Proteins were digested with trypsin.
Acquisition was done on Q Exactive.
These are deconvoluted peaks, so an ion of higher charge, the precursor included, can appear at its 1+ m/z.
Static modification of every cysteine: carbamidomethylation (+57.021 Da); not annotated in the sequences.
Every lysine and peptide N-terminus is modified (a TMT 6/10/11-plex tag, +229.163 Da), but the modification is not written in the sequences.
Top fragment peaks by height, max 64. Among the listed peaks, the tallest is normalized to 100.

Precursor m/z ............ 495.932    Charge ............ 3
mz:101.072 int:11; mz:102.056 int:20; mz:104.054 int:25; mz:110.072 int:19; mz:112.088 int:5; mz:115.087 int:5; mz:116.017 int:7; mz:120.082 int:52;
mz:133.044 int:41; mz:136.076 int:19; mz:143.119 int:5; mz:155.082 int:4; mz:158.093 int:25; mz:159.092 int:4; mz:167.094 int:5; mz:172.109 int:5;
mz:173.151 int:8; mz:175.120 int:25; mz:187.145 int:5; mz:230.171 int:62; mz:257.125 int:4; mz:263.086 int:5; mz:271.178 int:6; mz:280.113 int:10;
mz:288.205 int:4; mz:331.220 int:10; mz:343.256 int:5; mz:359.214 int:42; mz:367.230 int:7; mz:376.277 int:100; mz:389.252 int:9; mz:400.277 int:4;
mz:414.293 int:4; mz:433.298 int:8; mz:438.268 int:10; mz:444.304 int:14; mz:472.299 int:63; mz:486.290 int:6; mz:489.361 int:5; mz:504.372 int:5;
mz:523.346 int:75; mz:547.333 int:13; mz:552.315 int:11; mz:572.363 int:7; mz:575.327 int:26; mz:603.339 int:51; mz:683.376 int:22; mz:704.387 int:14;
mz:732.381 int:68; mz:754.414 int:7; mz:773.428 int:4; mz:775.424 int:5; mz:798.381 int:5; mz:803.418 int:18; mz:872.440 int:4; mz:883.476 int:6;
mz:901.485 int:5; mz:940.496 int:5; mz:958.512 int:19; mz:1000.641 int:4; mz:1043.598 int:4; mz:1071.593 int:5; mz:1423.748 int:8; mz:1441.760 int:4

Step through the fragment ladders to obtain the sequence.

The precursor ion (m/z 495.932, charge 3+) has a neutral mass of 1484.774 Da.

y series read C-terminus first; origin at water plus a proton (19.018):
y1 376.277: +357.259 = K(+229.16)
y2 523.346: +147.069 = F
y3 683.376: +160.030 = C(+57.02)
y4 754.414: +71.038 = A
From the last y ion up to MH+: 731.37 = a stretch that the mass alone does not identify

b series, N-terminal residue first, counted from a proton (1.007):
b1 359.214: +358.207 = E with the terminal +229.16
b2 472.299: +113.085 = L/I
b3 603.339: +131.040 = M
b4 732.381: +129.042 = E
b5 803.418: +71.037 = A
The gap from the last b ion to the whole peptide (MH+, less water) is 664.35, which corresponds to a stretch that the mass alone does not identify

Match: EIMEACFK, calculated mass 1484.777 Da. The ladders do not distinguish L from I.

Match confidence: 99%
Ions assigned: 102.056 -> imm(E), 104.054 -> imm(M), 120.082 -> imm(F), 133.044 -> imm(C(cam)), 230.171 -> intact tag, 331.220 -> a1, 359.214 -> b1, 376.277 -> y1, 444.304 -> a2, 472.299 -> b2, 523.346 -> y2, 603.339 -> b3, 683.376 -> y3, 704.387 -> a4, 732.381 -> b4, 754.414 -> y4, 775.424 -> a5, 803.418 -> b5